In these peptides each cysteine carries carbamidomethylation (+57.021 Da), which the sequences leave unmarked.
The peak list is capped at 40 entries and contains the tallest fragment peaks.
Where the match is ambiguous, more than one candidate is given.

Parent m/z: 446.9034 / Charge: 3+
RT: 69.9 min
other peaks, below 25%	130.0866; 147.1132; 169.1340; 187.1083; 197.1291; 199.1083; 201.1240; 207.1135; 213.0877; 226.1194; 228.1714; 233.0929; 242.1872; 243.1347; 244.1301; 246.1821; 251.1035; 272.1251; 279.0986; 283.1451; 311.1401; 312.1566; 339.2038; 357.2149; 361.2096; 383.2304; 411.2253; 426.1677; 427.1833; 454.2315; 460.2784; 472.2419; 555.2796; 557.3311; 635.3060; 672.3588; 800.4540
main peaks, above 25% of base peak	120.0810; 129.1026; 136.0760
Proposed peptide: FYDLKDPVDVK, near certain, 99%
PTMs: none; Elemental formula: C63H95N13O19; Mass error: +1.2 ppm; Bond coverage: 9 of 10; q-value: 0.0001; Taxon: Fusobacterium nucleatum; Measured neutral mass: 1337.688 Da; Order not shown by the fragments: F1-Y2
Matched peaks: 120.0810 imm. F; 129.1026 y1-H2O; 130.0866 y1-NH3; 136.0760 imm. Y; 147.1132 y1; 169.1340 int PV-CO; 197.1291 int PV; 213.0877 int DP; 228.1714 y2-H2O; 242.1872 int LK; 244.1301 int KD; 246.1821 y2; 251.1035 int YD-CO; 279.0986 int YD; 283.1451 a2; 311.1401 b2; 312.1566 int DPV; 357.2149 int DLK; 361.2096 y3; 411.2253 int PVDV; 426.1677 b3; 427.1833 int DPVD; 460.2784 y4; 472.2419 int DLKD; 557.3311 y5; 672.3588 y6; 800.4540 y7

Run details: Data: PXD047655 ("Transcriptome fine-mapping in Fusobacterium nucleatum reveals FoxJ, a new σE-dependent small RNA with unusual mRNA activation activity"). In terms of species, the sample is from Fusobacterium nucleatum subsp. nucleatum ATCC 23726. Conditions of this sample: strain: ATCC 23726; material: cells; genome: NZ_CP028109.1. Protease used: trypsin. Fragmentation was carried out by HCD, with Orbitrap Fusion as the instrument.